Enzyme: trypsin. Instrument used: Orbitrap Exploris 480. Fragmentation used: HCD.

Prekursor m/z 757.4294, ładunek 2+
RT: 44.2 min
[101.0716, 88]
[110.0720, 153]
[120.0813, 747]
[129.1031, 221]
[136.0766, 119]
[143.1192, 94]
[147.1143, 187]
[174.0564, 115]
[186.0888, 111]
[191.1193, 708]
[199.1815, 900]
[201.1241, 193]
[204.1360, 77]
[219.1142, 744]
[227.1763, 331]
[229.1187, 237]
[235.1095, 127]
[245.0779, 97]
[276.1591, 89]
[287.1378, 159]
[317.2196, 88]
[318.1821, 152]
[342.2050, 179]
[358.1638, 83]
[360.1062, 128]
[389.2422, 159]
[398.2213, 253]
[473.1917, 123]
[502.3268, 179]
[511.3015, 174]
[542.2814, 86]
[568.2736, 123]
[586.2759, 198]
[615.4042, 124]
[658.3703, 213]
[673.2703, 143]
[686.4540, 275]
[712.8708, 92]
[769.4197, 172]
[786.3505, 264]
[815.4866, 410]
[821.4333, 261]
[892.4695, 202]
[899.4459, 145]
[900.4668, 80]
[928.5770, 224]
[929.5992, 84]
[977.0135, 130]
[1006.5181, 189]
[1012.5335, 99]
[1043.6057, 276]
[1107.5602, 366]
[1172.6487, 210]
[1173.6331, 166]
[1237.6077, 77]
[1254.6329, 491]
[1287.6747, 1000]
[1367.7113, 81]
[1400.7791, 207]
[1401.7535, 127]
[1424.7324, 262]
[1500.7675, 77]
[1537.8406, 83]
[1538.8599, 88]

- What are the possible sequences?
  ILDEDIEALILEK (99%)

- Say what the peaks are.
  129.1031: y1-H2O
147.1143: y1
199.1815: a2
227.1763: b2
276.1591: y2
342.2050: b3
358.1638: LDE internal
360.1062: DED internal
389.2422: y3
473.1917: LDED internal
502.3268: y4
568.2736: b5-H2O
586.2759: b5
615.4042: y5
686.4540: y6
815.4866: y7
899.4459: b8
928.5770: y8
1012.5335: b9
1043.6057: y9
1172.6487: y10
1287.6747: y11
1400.7791: y12
Probable second peptide in the scan: AFVETGQLGIFTNAYFLGGHK/3 at m/z 757.40, with b2 219.1142, b3 318.1821, y5 511.3015, y6 658.3703, y7 821.4333, y8 892.4695, y9 1006.5181, y10 1107.5602, y11 1254.6329, y12 1367.7113